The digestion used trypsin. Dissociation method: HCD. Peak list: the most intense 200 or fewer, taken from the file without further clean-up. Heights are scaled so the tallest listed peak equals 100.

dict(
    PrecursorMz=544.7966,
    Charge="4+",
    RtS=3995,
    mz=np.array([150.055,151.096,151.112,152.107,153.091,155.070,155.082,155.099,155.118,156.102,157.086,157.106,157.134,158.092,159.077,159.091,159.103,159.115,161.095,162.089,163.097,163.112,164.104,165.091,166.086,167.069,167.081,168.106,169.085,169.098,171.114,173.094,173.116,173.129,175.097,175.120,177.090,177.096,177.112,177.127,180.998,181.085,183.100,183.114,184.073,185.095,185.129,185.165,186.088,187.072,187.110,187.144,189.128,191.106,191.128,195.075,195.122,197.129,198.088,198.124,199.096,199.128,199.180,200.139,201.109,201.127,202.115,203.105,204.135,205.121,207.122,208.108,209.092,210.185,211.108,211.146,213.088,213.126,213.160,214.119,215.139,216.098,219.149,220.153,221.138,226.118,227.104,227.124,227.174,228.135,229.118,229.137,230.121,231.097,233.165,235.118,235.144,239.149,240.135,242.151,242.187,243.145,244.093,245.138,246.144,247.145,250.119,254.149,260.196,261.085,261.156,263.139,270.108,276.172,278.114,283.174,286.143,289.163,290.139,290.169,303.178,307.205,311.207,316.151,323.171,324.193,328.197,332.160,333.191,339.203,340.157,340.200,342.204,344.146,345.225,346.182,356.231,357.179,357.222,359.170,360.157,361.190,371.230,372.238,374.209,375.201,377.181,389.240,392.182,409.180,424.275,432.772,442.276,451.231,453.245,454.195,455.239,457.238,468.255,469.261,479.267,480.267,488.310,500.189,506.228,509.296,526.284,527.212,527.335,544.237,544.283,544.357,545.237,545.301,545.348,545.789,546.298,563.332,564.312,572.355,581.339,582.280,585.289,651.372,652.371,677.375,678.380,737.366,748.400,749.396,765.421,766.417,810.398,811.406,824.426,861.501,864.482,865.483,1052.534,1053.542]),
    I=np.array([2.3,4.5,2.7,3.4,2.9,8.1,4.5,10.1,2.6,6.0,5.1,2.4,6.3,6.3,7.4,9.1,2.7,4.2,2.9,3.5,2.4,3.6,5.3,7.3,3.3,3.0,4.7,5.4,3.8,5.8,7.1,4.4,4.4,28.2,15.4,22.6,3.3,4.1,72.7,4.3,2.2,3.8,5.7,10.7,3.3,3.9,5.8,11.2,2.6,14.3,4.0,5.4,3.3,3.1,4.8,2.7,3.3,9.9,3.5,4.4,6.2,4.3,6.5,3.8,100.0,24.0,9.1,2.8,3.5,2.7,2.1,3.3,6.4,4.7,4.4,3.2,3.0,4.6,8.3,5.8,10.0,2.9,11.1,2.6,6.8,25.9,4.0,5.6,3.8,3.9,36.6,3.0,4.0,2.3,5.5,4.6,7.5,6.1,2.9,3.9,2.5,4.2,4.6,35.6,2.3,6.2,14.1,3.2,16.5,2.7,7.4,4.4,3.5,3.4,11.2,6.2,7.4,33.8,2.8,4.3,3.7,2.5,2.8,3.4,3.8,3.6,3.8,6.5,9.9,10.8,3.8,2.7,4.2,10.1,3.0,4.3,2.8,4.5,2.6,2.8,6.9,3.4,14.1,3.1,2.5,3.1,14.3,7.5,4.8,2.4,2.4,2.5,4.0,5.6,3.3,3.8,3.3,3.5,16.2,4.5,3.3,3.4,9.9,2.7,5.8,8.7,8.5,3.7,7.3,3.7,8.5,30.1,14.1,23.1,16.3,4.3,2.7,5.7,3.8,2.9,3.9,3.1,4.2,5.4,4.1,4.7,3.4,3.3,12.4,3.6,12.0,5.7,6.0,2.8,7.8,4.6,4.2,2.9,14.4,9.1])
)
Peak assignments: 260.196 -> y2+ | 389.240 -> y3+ | 195.122 -> y3++ | 488.310 -> y4+ | 651.372 -> y5+ | 765.421 -> y6+ | 864.482 -> y7+ | 243.145 -> b2+ | 340.200 -> b3+ | 468.255 -> b4+ | 581.339 -> b5+ | 824.426 -> b7+ | 1052.534 -> b9+ | 242.187 -> y2-H2O+ | 371.230 -> y3-H2O+ | 748.400 -> y6-NH3+ | 374.209 -> y6-H2O++ | 226.118 -> b2-NH3+ | 323.171 -> b3-NH3+ | 162.089 -> b3-NH3++ | 451.231 -> b4-NH3+ | 563.332 -> b5-H2O+ | 564.312 -> b5-NH3+ | 469.261 -> b4+ M+1 | 652.371 -> y5+ M+1 | 865.483 -> y7+ M+1 | 1053.542 -> b9+ M+1
Sequences that fit:
* KNPQLQDLDIFVNYVEIK (prob. 99%)
PTMs: none; Matched intensity: 14%; Backbone bonds with an ion: 12 of 17; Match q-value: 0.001; Neutral mass: 2175.157 Da; Residues whose order the peaks leave open: K1-N2, Q6-D7, L8-D9, I10-F11, I17-K18